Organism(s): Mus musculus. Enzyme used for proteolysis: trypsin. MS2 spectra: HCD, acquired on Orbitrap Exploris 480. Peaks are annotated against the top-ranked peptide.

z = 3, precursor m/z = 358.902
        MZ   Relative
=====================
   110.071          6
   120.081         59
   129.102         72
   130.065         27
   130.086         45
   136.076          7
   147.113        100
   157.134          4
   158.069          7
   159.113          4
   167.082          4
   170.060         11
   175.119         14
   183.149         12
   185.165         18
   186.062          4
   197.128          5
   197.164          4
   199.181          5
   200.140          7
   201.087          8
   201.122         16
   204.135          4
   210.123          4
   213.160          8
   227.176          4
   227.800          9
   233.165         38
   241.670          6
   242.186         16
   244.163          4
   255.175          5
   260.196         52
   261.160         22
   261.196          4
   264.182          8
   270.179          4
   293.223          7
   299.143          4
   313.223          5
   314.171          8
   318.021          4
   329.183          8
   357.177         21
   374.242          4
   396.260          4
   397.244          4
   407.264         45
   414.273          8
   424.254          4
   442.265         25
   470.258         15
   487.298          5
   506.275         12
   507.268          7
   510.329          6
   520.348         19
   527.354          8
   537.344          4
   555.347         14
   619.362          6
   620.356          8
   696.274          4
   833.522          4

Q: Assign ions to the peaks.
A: 147.113: y(1) +K | 260.196: y(2) +L | 407.264: y(3) +F | 204.135: y(3)(2+) | 520.348: y(4) +L | 242.186: b(2) +LK | 313.223: b(3) +A | 442.265: b(4) +E | 555.347: b(5) +I | 129.102: y(1)-18 | 130.086: y(1)-17 | 424.254: b(4)-18 | 537.344: b(5)-18 | 414.273: a(4) | 527.354: a(5) | 199.181: IL-28 internal | 200.140: KA internal | 201.087: AE internal | 227.176: IL internal | 233.165: LF-28 internal | 261.160: LF internal | 314.171: AEI internal | 329.183: KAE internal | 374.242: ILF internal | 120.081: Imm-F

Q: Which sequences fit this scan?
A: LKAEILFLK
Certainty: secure, 99%

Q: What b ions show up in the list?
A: b2, b3, b4 and b5.

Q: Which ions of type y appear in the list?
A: y1, y2, y3 and y4.

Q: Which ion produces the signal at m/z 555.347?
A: The ion observed at m/z 555.347 is b(5). It represents the first 5 residues (LKAEI), charge 1+.

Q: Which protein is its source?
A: Rab GTPase-binding effector protein 1 (Rabep1, O35551), residues 702 to 710.